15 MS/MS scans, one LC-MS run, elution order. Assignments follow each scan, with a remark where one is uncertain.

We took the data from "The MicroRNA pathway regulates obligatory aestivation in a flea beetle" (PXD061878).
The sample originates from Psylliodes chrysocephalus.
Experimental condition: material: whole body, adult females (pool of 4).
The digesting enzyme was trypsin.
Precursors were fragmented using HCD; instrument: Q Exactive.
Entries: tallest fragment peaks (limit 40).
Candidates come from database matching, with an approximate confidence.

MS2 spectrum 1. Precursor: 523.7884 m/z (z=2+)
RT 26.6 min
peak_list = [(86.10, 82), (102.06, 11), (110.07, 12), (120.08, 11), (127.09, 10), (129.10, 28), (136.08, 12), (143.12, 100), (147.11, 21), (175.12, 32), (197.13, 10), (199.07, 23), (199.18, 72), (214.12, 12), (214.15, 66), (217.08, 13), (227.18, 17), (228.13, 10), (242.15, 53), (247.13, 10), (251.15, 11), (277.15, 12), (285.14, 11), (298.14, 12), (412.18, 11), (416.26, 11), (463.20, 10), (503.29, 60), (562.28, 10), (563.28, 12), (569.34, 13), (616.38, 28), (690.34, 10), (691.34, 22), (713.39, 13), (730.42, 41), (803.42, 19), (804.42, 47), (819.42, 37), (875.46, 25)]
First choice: ESVNLSQIR via the M+1 peak
Assignment confidence: very high
Share of listed intensity explained: 33%
Cleavages seen: 6 of 8
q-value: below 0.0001
Protein: Coatomer subunit delta (PSYICH_LOCUS1077, A0A9P0CGY0)
Interpreted peaks:
86.10: imm(L/I)
503.29: y4
730.42: y6
175.12: y1
616.38: y5
199.07: b2-H2O
217.08: b2
713.39: y6-NH3
298.14: b3-H2O
412.18: b4-H2O
102.06: a1
416.26: y3

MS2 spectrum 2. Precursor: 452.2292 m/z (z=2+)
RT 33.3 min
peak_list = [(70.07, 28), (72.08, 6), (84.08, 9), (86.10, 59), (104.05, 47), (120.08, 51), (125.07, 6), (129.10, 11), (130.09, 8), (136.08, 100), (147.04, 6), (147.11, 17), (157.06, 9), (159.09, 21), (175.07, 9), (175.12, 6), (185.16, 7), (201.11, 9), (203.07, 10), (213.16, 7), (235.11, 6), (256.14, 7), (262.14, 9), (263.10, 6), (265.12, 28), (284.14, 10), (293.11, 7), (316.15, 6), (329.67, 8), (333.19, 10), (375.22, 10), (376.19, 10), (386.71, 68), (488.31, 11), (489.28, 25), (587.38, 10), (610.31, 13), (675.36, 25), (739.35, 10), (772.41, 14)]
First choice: MPWLNSR
Assignment confidence: very high
Share of listed intensity explained: 47%
Cleavages seen: 5 of 6
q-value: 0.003
Protein: Alpha-actinin, sarcomeric (PSYICH_LOCUS5733, A0A9P0CRR4)
Interpreted peaks:
386.71: y6++
86.10: imm(L/I)
104.05: imm(M)
70.07: imm(P)
489.28: y4
675.36: y5
159.09: imm(W)
772.41: y6
284.14: internal PW
376.19: y3
201.11: a2
329.67: y5-NH3++
256.14: internal PW-CO
175.12: y1

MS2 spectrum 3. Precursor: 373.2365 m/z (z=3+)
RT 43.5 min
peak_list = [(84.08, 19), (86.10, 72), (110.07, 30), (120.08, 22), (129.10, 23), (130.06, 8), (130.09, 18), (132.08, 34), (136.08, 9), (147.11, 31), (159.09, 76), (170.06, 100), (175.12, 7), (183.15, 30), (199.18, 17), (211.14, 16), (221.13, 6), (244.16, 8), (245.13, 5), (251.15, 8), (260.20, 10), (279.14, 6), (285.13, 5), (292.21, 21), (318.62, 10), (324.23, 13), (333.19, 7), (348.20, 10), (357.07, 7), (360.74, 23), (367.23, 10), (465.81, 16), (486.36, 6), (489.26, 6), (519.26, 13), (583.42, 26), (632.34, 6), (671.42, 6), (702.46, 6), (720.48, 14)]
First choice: WPIHPLLIK via the M+1 peak
Assignment confidence: very high
Share of listed intensity explained: 63%
Cleavages seen: 6 of 8
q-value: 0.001
Protein: Ferrochelatase (PSYICH_LOCUS4228, A0A9P0G699)
Interpreted peaks:
159.09: imm(W)
86.10: imm(L/I)
147.11: y1
183.15: internal PI-CO
110.07: imm(H)
583.42: y5
129.10: y1-H2O
360.74: y6++
292.21: y5++
84.08: imm(K-NH3)
130.09: y1-NH3
211.14: internal PI
465.81: y8++
720.48: y6
324.23: internal PLL
260.20: y2
348.20: internal PIH
367.23: parent-NH3+++
251.15: internal IH
486.36: y4
671.42: internal PIHPLL

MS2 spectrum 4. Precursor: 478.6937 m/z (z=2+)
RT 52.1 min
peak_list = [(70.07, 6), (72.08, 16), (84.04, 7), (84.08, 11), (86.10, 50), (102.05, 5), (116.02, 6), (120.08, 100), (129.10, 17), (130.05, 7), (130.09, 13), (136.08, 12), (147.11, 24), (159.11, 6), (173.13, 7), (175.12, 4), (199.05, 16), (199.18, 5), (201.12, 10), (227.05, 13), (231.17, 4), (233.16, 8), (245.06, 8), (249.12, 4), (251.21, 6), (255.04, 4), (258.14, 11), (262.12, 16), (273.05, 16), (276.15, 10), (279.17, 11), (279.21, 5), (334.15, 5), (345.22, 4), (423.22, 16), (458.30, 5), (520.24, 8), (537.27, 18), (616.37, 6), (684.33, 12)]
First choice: C[Pyro-carbamidomethyl]EFNFEK
Assignment confidence: moderate
Interpreted peaks:
120.08: imm(F)
147.11: y1
537.27: y4
129.10: y1-H2O
273.05: b2
423.22: y3
262.12: internal FN
130.09: y1-NH3
684.33: y5
84.08: imm(K-NH3)
258.14: y2-H2O
276.15: y2
245.06: a2
520.24: y4-NH3
84.04: imm(E-H2O)
116.02: a1
334.15: y5-NH3++
102.05: imm(E)
255.04: b2-H2O

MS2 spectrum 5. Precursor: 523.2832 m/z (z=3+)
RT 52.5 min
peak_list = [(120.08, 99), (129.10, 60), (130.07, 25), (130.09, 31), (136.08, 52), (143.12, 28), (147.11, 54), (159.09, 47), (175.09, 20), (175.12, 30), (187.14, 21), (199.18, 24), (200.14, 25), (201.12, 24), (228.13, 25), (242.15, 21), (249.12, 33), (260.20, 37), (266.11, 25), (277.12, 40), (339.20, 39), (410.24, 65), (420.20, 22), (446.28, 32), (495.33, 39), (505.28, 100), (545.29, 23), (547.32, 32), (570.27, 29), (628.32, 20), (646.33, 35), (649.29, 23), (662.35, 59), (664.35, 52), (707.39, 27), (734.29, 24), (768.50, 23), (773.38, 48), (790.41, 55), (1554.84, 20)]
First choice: KFWTTLQDTWIK via the M+1 peak
Assignment confidence: very high
Share of listed intensity explained: 46%
Cleavages seen: 8 of 11
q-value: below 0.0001
Protein: Enoyl-CoA delta isomerase 1, mitochondrial (PSYICH_LOCUS3937, A0A9P0CJ71)
Interpreted peaks:
120.08: imm(F)
129.10: y1-H2O
662.35: y5
790.41: y6
147.11: y1
664.35: b5
773.38: y6-NH3
159.09: imm(W)
260.20: y2
646.33: y10++
547.32: y4
446.28: y3
130.09: y1-NH3
545.29: b4-H2O
242.15: internal LQ

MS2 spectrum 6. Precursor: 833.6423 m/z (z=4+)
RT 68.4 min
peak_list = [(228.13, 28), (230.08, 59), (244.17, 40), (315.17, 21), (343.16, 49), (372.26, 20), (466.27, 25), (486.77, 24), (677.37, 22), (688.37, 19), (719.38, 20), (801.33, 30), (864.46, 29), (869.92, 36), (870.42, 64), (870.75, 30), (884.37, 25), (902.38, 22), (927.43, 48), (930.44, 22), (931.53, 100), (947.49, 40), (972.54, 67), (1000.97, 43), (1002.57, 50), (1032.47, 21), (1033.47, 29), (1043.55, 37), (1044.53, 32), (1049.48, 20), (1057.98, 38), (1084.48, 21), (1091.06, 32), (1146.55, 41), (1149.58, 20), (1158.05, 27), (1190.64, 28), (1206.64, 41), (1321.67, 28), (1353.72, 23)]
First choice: NDLGESNATISLNFDSGDSADGFAPSFVEKPK via the M+2 peak
Assignment confidence: high
Share of listed intensity explained: 61%
Cleavages seen: 15 of 31
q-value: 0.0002
Protein: non-specific serine/threonine protein kinase (PSYICH_LOCUS4557, A0A9P0CN55)
Interpreted peaks:
931.53: y8
870.42: y17++ isotope
230.08: b2
1002.57: y9
343.16: b3
927.43: y18++
1000.97: y19++
1206.64: y11
244.17: y2
1057.98: y20++
869.92: y17++
801.33: b8
1321.67: y12
228.13: internal LN
1158.05: y22++
466.27: y8++
884.37: b9-H2O
902.38: b9
1084.48: b11-H2O
315.17: a3
1049.48: y20-NH3++
372.26: y3

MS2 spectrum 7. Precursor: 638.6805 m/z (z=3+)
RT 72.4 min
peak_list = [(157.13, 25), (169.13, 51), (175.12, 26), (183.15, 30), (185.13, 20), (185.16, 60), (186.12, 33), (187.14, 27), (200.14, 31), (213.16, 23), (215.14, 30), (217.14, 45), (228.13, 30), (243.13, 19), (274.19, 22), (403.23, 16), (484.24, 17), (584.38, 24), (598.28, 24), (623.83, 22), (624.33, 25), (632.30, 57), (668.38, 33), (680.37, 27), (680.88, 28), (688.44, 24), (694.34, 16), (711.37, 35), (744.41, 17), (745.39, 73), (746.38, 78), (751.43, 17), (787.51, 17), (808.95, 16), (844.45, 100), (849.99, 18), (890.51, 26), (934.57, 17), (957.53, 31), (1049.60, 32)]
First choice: LMPLGTDNLIVINDEVR via the M+2 peak
Assignment confidence: high
Share of listed intensity explained: 39%
Cleavages seen: 7 of 16
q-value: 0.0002
Protein: Class II aldolase/adducin N-terminal domain-containing protein (PSYICH_LOCUS2914, A0A9P0G636)
Interpreted peaks:
844.45: y7
746.38: y6 isotope
745.39: y6
632.30: y5
217.14: a2
957.53: y8
175.12: y1
598.28: internal PLGTDN
274.19: y2
484.24: internal PLGTD
403.23: y3

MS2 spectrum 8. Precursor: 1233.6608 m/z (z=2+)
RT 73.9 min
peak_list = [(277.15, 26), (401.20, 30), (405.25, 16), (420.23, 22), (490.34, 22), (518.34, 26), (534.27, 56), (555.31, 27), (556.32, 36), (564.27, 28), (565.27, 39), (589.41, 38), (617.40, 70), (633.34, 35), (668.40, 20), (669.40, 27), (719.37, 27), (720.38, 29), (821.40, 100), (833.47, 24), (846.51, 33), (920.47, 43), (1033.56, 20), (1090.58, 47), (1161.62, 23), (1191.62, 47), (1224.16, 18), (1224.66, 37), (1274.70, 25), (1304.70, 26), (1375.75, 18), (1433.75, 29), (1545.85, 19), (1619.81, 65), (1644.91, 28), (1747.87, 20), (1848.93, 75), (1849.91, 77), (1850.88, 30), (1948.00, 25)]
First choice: KIYLVTQGEELTGLVGMVNC[Carbamidomethyl]LK via the M+1 peak
Assignment confidence: very high
Share of listed intensity explained: 74%
Cleavages seen: 15 of 21
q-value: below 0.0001
Protein: Fatty acid synthase (PSYICH_LOCUS15116, A0A9P0DBQ1)
Interpreted peaks:
821.40: y7
1848.93: y17
617.40: b5
1619.81: y15
534.27: y4
1090.58: y10
1191.62: y11
920.47: y8
589.41: a5
1224.66: parent-NH3++
633.34: y5
846.51: b7
401.20: internal ELTG
1433.75: y13
1644.91: b15
518.34: b4
277.15: internal IY
1304.70: y12
1948.00: y18
1274.70: b11
1161.62: b10
420.23: y3
490.34: a4
1747.87: y16
1033.56: y9
1545.85: b14
1224.16: parent-H2O++
1375.75: b12
405.25: b3

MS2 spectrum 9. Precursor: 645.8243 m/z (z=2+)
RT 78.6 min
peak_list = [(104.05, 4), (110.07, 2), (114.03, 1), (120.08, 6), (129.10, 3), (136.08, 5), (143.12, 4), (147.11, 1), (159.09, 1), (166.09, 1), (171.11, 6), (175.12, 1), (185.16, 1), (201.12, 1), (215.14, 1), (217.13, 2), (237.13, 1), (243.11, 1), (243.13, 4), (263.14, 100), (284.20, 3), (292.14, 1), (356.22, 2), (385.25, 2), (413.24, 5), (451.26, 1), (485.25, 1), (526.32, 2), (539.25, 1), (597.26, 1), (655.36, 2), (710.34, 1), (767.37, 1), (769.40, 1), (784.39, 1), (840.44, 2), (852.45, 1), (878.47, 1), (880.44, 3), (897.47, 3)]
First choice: AVIELENAGMPF
Assignment confidence: very high
Share of listed intensity explained: 82%
Cleavages seen: 10 of 11
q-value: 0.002
Protein: Succinate dehydrogenase [ubiquinone] flavoprotein subunit, mitochondrial (PSYICH_LOCUS6849, A0A9P0CTY8)
Interpreted peaks:
263.14: y2
120.08: imm(F)
171.11: b2
413.24: b4
143.12: a2
243.13: internal IE
104.05: imm(M)
897.47: b9
880.44: b9-NH3
284.20: b3
840.44: b8
655.36: b6
356.22: internal IEL
526.32: b5
385.25: a4
243.11: internal NAG
215.14: internal IE-CO
769.40: b7
166.09: y1

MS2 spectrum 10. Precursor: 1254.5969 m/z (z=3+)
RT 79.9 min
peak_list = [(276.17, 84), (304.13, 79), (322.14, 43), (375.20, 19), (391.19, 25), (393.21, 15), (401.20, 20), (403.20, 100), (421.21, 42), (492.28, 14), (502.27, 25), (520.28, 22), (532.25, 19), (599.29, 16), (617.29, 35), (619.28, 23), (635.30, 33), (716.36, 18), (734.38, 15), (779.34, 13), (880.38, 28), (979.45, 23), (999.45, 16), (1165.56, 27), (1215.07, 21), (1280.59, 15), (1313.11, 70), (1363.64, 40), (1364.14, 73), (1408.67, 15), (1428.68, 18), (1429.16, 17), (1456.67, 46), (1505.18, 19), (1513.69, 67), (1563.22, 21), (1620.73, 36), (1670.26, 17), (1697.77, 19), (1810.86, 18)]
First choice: SFSVVDVNGETPVSTMIADISSDKDSVVTC[Carbamidomethyl]IDDTR via the M+2 peak
Assignment confidence: very high
Share of listed intensity explained: 90%
Cleavages seen: 19 of 34
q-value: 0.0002
Protein: E1 ubiquitin-activating enzyme (PSYICH_LOCUS677, A0A9P0CED6)
Interpreted peaks:
403.20: b4-H2O
276.17: y2
304.13: b3-H2O
1364.14: y25++ isotope
1313.11: y24++
1513.69: y28++
1456.67: y27++
322.14: b3
421.21: b4
1363.64: y25++
1620.73: y30++
617.29: b6-H2O
635.30: b6
880.38: y7
1165.56: y10
391.19: y3
502.27: b5-H2O
979.45: y8
520.28: b5
1563.22: y29++
1215.07: y22++
401.20: internal SVVD
1505.18: y28-NH3++
1697.77: y15
716.36: b7-H2O
1810.86: y16
1670.26: y31++
1408.67: y12
1280.59: y11
734.38: b7
393.21: a4
492.28: a5
779.34: y6

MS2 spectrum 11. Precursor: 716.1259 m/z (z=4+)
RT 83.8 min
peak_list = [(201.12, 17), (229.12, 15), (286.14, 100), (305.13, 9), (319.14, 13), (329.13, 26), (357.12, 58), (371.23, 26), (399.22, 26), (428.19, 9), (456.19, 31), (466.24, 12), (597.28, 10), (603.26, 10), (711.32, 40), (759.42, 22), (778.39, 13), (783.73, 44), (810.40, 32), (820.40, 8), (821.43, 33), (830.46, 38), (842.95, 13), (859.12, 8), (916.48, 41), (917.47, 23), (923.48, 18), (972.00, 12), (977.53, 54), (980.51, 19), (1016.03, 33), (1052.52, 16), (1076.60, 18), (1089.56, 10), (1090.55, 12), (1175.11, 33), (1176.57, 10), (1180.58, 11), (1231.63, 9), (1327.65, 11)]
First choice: IGDLLGNFAQFTKKFQELVNMYQR via the M+1 peak
Assignment confidence: very high
Share of listed intensity explained: 60%
Cleavages seen: 16 of 23
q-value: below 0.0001
Protein: Adenylosuccinate synthetase (PSYICH_LOCUS11060, A0A9P0CX26)
Interpreted peaks:
286.14: b3
783.73: y19+++
916.48: y14++
711.32: y5
821.43: y20+++
1016.03: y16++
810.40: y6
371.23: a4
399.22: b4
980.51: y15++
923.48: y7
201.12: internal DL-CO
1052.52: y8
229.12: internal DL
842.95: y13++
319.14: internal GNF
972.00: y15-NH3++
466.24: y3
1180.58: y9
1327.65: y10
1089.56: y17++
597.28: y4
1231.63: y20++
859.12: y21+++

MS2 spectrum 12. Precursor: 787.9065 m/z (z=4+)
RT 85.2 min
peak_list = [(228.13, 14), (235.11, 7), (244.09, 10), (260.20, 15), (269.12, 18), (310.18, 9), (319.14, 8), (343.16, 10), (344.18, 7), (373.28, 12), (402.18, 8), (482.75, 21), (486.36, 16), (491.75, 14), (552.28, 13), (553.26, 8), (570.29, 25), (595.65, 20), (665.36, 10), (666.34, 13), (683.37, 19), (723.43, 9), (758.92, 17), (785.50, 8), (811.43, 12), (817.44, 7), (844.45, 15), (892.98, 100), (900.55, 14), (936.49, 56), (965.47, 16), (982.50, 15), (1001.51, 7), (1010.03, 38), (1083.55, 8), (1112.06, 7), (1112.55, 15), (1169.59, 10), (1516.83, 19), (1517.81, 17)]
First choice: QVVDQIQNGFFSPGNPDEFKDLADILLK via the M+1 peak
Assignment confidence: very high
Share of listed intensity explained: 86%
Cleavages seen: 16 of 27
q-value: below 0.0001
Protein: Alpha-1,4 glucan phosphorylase (PSYICH_LOCUS817, A0A9P0CIF6)
Interpreted peaks:
892.98: y16++
936.49: y17++
1010.03: y18++
570.29: b5
595.65: y16+++
1516.83: y13
683.37: b6
269.12: internal PGN
758.92: y13++
486.36: y4
965.47: b9-NH3
1112.55: b10-NH3
982.50: b9
844.45: y15++
260.20: y2
228.13: b2
900.55: y8
666.34: b6-NH3
552.28: b5-H2O
373.28: y3
811.43: b7
244.09: internal DQ
665.36: b6-H2O
343.16: internal VDQ
310.18: b3-NH3
319.14: internal NGF
1083.55: y19++
553.26: b5-NH3
785.50: y7
1001.51: y18-NH3++
1112.06: y20++
235.11: internal FS

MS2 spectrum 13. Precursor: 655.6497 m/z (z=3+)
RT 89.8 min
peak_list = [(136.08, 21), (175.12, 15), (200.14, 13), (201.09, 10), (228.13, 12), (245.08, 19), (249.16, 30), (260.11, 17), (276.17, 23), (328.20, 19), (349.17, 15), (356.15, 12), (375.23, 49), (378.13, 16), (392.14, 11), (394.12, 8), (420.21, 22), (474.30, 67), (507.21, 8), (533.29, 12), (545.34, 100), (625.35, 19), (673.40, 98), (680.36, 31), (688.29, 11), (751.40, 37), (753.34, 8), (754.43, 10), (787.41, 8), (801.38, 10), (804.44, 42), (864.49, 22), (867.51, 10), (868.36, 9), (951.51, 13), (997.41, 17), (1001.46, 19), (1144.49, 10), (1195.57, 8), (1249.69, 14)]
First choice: LYDDFVDEFM[Oxidation]QAVVTR via the M+1 peak
Assignment confidence: high
Share of listed intensity explained: 57%
Cleavages seen: 10 of 15
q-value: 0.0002
Protein: Malic enzyme (PSYICH_LOCUS2611, A0A9P0CCI7)
Interpreted peaks:
545.34: y5
673.40: y6
474.30: y4
375.23: y3
249.16: a2
276.17: y2
136.08: imm(Y)
245.08: internal DE
328.20: y6-H2O++
997.41: b8
378.13: internal DDF
175.12: y1
1144.49: b9
394.12: internal YDD
753.34: b6
507.21: b4

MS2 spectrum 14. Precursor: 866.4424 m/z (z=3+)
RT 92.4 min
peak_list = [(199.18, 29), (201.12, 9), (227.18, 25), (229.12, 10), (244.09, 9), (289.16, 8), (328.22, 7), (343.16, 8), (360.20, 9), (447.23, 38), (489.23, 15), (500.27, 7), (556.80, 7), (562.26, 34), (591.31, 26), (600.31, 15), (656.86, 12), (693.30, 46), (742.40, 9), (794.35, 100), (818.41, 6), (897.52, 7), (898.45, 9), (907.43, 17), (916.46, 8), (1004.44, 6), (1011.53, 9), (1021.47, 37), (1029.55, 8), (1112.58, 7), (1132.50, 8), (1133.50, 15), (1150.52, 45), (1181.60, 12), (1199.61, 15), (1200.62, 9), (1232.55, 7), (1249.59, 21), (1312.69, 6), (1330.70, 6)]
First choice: ILTGDLESSLTSLVENLTM[Oxidation]DSANR via the M+2 peak
Assignment confidence: high
Share of listed intensity explained: 35%
Cleavages seen: 11 of 23
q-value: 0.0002
Protein: ENTH domain-containing protein (PSYICH_LOCUS865, A0A9P0G6V6)
Interpreted peaks:
447.23: y4
562.26: y5
199.18: a2
227.18: b2
1199.61: b12-H2O
898.45: b9-H2O
742.40: b7
1011.53: b10-H2O
360.20: y3
289.16: y2
916.46: b9
343.16: internal VEN
1029.55: b10
1112.58: b11-H2O
500.27: b5
328.22: b3
1312.69: b13-H2O
1330.70: b13

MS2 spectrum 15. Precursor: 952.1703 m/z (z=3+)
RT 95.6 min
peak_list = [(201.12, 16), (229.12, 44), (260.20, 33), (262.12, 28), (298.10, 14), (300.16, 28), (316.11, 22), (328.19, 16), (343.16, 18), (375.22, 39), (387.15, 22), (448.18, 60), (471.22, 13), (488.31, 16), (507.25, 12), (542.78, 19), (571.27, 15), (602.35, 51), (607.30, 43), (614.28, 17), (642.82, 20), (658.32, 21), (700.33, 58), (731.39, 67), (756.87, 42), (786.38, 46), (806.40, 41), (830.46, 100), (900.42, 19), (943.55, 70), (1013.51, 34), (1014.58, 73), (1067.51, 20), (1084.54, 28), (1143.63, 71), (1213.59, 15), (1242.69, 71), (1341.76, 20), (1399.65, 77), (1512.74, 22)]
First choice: FNADPLQNLAEADLVVEAIVENIDIK via the M+1 peak
Assignment confidence: very high
Share of listed intensity explained: 81%
Cleavages seen: 20 of 25
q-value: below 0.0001
Protein: 3-hydroxyacyl-CoA dehydrogenase (PSYICH_LOCUS1880, A0A9P0CG67)
Interpreted peaks:
830.46: y7
1399.65: b13
1014.58: y9
1143.63: y10
1242.69: y11
943.55: y8
731.39: y6
448.18: b4
602.35: y5
786.38: b7
229.12: internal DL
375.22: y3
1013.51: b9
260.20: y2
300.16: internal ADL
1084.54: b10
262.12: b2
387.15: internal AEAD
316.11: internal EAD
1512.74: b14
658.32: b6
1067.51: b10-NH3
1341.76: y12
900.42: b8
343.16: internal VEN
201.12: internal DL-CO
488.31: y4
328.19: internal DLV
1213.59: b11
298.10: internal EAD-H2O